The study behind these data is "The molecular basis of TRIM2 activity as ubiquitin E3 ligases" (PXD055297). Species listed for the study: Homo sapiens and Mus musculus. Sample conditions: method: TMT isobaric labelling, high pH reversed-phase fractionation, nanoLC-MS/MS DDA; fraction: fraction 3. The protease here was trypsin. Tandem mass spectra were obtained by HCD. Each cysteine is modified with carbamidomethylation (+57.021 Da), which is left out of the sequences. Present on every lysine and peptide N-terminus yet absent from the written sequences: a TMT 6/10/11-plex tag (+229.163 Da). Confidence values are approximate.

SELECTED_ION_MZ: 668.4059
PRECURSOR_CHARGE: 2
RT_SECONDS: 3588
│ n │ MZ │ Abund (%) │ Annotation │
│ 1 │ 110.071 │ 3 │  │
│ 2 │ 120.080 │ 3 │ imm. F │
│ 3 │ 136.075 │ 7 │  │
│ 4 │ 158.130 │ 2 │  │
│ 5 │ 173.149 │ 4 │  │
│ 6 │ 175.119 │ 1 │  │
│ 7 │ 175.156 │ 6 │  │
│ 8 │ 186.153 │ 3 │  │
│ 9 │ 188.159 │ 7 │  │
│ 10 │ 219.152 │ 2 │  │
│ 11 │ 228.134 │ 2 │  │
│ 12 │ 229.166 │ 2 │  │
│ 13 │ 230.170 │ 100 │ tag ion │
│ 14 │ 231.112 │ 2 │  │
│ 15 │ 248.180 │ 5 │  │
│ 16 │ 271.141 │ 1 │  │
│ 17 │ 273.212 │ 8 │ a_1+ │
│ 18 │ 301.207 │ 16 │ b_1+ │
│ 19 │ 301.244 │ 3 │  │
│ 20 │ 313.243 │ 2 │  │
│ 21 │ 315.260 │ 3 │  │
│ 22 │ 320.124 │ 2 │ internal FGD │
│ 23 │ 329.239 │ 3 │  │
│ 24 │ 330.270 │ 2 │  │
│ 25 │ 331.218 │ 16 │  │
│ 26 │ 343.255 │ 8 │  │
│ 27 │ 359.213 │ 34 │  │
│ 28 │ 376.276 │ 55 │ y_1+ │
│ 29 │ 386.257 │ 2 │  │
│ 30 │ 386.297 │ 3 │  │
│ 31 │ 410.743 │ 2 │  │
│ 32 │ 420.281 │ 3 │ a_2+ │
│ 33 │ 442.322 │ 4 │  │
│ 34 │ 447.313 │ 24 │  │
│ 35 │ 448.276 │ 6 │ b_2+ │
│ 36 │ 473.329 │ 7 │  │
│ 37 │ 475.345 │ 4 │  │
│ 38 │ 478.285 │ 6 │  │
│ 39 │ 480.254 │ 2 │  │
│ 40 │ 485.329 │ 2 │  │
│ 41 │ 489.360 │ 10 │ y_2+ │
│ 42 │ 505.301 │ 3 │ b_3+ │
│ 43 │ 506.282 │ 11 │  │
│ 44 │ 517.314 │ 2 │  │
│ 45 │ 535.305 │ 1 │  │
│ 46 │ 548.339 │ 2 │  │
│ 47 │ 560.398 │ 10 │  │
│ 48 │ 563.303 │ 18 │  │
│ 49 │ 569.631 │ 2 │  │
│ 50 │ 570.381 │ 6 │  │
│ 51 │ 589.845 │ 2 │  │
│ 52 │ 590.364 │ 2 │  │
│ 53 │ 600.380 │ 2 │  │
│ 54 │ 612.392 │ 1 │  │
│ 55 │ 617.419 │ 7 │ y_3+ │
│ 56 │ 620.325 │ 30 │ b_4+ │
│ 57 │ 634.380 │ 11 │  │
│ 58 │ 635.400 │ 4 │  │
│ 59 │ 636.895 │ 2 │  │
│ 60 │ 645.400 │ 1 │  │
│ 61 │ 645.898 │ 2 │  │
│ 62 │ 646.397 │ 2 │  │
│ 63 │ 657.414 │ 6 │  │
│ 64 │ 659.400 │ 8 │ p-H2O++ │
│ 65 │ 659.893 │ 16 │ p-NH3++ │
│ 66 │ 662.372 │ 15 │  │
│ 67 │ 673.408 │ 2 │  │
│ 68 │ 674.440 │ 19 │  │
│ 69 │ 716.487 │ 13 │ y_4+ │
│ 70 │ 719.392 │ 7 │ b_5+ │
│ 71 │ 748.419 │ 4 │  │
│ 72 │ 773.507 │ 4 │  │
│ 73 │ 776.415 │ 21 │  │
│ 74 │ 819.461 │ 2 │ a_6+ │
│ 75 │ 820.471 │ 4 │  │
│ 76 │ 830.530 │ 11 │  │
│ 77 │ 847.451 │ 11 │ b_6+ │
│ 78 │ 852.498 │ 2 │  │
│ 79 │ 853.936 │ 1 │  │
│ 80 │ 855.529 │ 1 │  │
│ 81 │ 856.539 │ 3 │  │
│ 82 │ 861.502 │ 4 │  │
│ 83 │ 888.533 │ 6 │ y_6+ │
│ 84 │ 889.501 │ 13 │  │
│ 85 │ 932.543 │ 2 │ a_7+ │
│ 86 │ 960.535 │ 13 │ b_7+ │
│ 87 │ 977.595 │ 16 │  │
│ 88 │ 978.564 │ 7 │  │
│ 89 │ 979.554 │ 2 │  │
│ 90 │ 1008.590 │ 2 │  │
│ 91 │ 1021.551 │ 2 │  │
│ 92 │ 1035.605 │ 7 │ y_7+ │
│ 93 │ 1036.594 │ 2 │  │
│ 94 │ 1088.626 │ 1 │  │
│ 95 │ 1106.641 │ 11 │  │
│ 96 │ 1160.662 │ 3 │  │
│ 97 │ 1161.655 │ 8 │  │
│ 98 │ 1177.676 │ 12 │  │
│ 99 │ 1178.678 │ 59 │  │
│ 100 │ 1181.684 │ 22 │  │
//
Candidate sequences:
* AFGDVQLK 0.99
Modifications: only the fixed ones | Stretches of unproven order: none